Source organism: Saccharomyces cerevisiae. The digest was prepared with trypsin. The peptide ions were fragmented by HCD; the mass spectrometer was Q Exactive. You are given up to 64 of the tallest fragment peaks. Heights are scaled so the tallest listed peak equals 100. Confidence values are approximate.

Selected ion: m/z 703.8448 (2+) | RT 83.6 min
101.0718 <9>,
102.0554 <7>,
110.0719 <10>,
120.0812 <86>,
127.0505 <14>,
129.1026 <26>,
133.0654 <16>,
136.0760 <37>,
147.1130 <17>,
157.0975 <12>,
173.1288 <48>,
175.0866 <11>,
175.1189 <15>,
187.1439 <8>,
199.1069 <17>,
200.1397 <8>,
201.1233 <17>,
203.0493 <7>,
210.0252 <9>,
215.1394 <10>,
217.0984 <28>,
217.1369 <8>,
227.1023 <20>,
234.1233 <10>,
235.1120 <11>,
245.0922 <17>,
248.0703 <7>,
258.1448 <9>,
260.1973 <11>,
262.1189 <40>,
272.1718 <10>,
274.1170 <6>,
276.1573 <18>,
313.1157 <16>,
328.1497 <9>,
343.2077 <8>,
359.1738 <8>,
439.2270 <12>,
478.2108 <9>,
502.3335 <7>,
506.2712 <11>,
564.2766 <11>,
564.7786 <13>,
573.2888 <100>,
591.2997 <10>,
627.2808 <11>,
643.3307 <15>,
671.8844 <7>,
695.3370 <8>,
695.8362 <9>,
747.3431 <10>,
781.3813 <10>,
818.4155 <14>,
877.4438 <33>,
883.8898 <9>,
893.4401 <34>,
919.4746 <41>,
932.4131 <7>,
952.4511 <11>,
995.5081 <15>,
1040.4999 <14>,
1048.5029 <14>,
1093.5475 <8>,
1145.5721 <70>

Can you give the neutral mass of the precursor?
1405.675 Da, obtained as 2 × (m/z − 1.00728).

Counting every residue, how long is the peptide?
12 residues long.

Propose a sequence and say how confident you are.
FNPETLNLSDEK (prob. 99%)

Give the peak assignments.
102.0554 -> imm. E | 120.0812 -> imm. F | 129.1026 -> y1-H2O | 147.1130 -> y1 | 173.1288 -> internal LS-CO | 187.1439 -> internal TL-CO | 199.1069 -> internal PE-CO | 201.1233 -> internal LS | 215.1394 -> internal TL | 227.1023 -> internal PE | 234.1233 -> a2 | 245.0922 -> b2-NH3 | 258.1448 -> y2-H2O | 262.1189 -> b2 | 276.1573 -> y2 | 328.1497 -> internal PET | 359.1738 -> b3 | 478.2108 -> y4 | 564.7786 -> y10-NH3²⁺ | 573.2888 -> y10²⁺ | 591.2997 -> y5 | 695.3370 -> precursor-NH3²⁺ | 695.8362 -> precursor-NH3²⁺ 13C | 919.4746 -> y8 | 1145.5721 -> y10